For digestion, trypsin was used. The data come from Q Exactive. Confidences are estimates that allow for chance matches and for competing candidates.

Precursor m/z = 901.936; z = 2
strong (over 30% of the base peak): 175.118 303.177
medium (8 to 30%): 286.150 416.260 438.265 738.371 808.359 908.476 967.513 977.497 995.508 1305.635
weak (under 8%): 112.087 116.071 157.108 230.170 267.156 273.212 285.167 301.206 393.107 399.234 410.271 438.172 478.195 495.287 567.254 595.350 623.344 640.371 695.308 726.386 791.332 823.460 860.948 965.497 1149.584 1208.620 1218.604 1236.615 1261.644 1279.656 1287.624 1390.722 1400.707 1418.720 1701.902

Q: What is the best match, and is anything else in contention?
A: (tmt)-AHGQDLGSPGSC(triox)IQR
How sure: highly likely
Next best: none found

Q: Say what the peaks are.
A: {"imm R-NH3": 112.087, "y1-H2O": 157.108, "y1": 175.118, "cleaved tag": 230.170, "a1": 273.212, "y2-H2O": 285.167, "y2-NH3": 286.150, "b1": 301.206, "y2": 303.177, "internal PGSC(triox)": 393.107, "y3-NH3": 399.234, "a2": 410.271, "y3": 416.260, "internal HGQD": 438.172, "b2": 438.265, "b3": 495.287, "y4": 567.254, "a4": 595.350, "b4": 623.344, "b5": 738.371, "y7-NH3": 791.332, "y7": 808.359, "b7": 908.476, "a8": 967.513, "b8-H2O": 977.497, "b8": 995.508, "b10": 1149.584, "a11": 1208.620, "b11-H2O": 1218.604, "b11": 1236.615}

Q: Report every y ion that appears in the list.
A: y1, y2, y3, y4 and y7.

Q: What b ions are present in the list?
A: b1, b2, b3, b4, b5, b7, b8, b10 and b11.